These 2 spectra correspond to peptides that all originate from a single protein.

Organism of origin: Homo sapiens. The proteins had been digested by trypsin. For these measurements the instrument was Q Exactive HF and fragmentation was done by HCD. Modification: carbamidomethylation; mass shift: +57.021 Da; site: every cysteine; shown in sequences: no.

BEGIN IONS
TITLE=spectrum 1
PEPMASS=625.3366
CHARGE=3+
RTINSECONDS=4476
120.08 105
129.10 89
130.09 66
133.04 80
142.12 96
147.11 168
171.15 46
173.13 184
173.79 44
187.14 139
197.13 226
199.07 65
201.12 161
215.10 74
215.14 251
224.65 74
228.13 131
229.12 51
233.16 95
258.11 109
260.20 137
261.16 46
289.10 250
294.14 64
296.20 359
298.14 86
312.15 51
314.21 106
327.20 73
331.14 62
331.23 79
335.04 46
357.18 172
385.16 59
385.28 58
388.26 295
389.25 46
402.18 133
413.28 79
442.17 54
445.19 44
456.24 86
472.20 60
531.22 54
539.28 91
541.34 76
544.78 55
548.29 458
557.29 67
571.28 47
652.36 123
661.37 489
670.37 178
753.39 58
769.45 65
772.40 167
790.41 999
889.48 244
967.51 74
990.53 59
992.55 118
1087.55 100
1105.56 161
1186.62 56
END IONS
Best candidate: ITVVQEVDTVEICGALK (confidence 99%)
Peak annotations: 129.10 y(1)-H2O+ | 130.09 y(1)-NH3+ | 133.04 imm(C(cam)) | 147.11 y(1)+ | 173.13 TV-CO internal | 187.14 a(2)+ | 197.13 b(2)-H2O+ | 201.12 TV internal | 215.10 VD internal | 215.14 b(2)+ | 228.13 VQ internal | 229.12 EV internal | 258.11 QE internal | 260.20 y(2)+ | 289.10 CGA internal | 296.20 b(3)-H2O+ | 314.21 b(3)+ | 327.20 VVQ internal | 331.14 ICG internal | 331.23 y(3)+ | 357.18 VQE internal | 385.28 a(4)+ | 388.26 y(4)+ | 402.18 ICGA internal | 413.28 b(4)+ | 445.19 EVDT internal | 456.24 VVQE internal | 541.34 b(5)+ | 548.29 y(5)+ | 652.36 b(6)-H2O+ | 661.37 y(6)+ | 670.37 b(6)+ | 769.45 b(7)+ | 772.40 y(7)-H2O+ | 790.41 y(7)+ | 889.48 y(8)+ | 967.51 b(9)-H2O+ | 990.53 y(9)+ | 1087.55 y(10)-H2O+ | 1105.56 y(10)+ | 1186.62 y(11)-H2O+

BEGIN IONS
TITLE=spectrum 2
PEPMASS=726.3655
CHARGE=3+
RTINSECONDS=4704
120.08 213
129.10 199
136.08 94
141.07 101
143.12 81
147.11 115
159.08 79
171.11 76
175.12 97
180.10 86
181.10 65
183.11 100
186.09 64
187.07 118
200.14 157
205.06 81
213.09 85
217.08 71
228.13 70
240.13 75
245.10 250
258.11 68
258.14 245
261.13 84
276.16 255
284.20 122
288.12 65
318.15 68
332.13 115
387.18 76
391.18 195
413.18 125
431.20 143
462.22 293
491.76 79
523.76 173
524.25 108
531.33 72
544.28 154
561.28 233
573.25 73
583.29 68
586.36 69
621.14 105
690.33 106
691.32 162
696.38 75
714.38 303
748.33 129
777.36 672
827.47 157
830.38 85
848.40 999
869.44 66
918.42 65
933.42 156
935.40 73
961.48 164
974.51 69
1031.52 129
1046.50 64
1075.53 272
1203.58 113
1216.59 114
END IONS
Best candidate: LGIPM(ox)SVLM(ox)GANIASEVADEK (confidence 99%)
Peak annotations: 129.10 y(1)-H2O+ | 141.07 AS-H2O internal | 143.12 a(2)+ | 147.11 y(1)+ | 159.08 AS internal | 171.11 b(2)+ | 186.09 AN internal | 187.07 AD internal | 200.14 NI-CO internal | 205.06 M(ox)G internal | 217.08 SE internal | 228.13 NI internal | 245.10 PM(ox) internal | 258.14 y(2)-H2O+ | 261.13 LM(ox) internal | 276.16 y(2)+ | 284.20 b(3)+ | 288.12 ASE internal | 318.15 LM(ox)G internal | 332.13 PM(ox)S internal | 387.18 ASEV internal | 391.18 y(3)+ | 431.20 PM(ox)SV internal | 462.22 y(4)+ | 544.28 PM(ox)SVL internal | 561.28 y(5)+ | 690.33 y(6)+ | 696.38 b(7)-H2O+ | 714.38 b(7)+ | 777.36 y(7)+ | 827.47 b(8)+ | 830.38 y(8)-H2O+ | 848.40 y(8)+ | 961.48 y(9)+ | 974.51 b(9)+ | 1031.52 b(10)+ | 1075.53 y(10)+ | 1203.58 y(12)+ | 1216.59 b(12)+

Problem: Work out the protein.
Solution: Glycerol-3-phosphate dehydrogenase [NAD(+)], cytoplasmic (GPD1, P21695).

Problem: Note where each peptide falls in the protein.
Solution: LGIPMSVLMGANIASEVADEK (140-160), ITVVQEVDTVEICGALK (188-204).

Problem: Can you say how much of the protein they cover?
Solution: Coverage by residue: 38 of 349 (11%).